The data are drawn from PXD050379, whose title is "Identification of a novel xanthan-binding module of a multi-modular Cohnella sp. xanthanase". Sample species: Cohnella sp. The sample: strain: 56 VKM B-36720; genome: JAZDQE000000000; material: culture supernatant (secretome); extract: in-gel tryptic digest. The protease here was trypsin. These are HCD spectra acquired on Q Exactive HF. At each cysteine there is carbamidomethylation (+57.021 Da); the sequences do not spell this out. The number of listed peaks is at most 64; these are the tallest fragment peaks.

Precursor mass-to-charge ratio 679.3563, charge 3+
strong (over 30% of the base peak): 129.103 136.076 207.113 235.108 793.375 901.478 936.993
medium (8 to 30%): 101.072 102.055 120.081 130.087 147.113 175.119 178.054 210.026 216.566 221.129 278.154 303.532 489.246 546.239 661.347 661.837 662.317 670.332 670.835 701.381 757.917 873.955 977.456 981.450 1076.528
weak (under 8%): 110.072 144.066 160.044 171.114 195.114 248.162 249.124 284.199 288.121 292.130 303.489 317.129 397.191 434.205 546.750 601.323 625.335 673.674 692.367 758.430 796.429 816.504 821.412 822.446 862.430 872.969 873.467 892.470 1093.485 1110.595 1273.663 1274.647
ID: YAGTEIKYEGKEYLIMK (0.99)
Modifications: none | Elemental formula: C94H146N20O28S | Neutral mass: 2035.047 Da | Residues whose order the peaks leave open: E9-K11, E12-I15
Peak assignments: 136.076 imm(Y), 207.113 a2, 901.478 y15^2+, 129.103 y1-18, 235.108 b2, 936.993 y16^2+, 147.113 y1, 278.154 y2, 102.055 imm(E), 130.087 y1-17, 701.381 y11^2+, 757.917 y12^2+, 873.467 y14^2+ iso1, 601.323 y15^3+, 892.470 y15-18^2+, 673.674 parent-17^3+, 292.130 b3, 1273.663 y10, 872.969 y14^2+, 796.429 y6, 1110.595 y9, 288.121 int(GTE), 692.367 y11-18^2+, 822.446 y13^2+